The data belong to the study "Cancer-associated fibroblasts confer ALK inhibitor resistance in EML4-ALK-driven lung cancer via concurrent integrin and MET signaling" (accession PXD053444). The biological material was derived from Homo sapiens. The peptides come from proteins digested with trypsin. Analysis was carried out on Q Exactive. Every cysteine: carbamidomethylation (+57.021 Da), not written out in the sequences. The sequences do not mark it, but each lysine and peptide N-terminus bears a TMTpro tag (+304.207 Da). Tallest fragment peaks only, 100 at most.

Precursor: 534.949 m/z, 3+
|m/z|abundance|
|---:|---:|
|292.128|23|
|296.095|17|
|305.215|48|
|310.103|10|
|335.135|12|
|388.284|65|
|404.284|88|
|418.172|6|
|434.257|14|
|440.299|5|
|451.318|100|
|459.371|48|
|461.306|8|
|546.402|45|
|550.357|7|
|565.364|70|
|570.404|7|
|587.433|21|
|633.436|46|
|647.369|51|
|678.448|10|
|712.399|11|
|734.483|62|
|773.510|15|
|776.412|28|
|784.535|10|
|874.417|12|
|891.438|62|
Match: VENEDM[Oxidation]NK
Reliability: 0.99
Elemental formula: C54[13C]14H113N13[15N]4O24S
Calculated monoisotopic mass: 1601.8216 Da
Protein: Septin-2 (SEPTIN2, Q15019)
Species: Homo sapiens
Stretches of unproven order: E2-N3
Interpreted peaks: whole tag at 305.22, b_1 at 404.28, y_1 at 451.32, y_2 at 565.36, b_3 at 647.37, y_3 at 712.40, b_4 at 776.41, b_5-NH3 at 874.42, b_5 at 891.44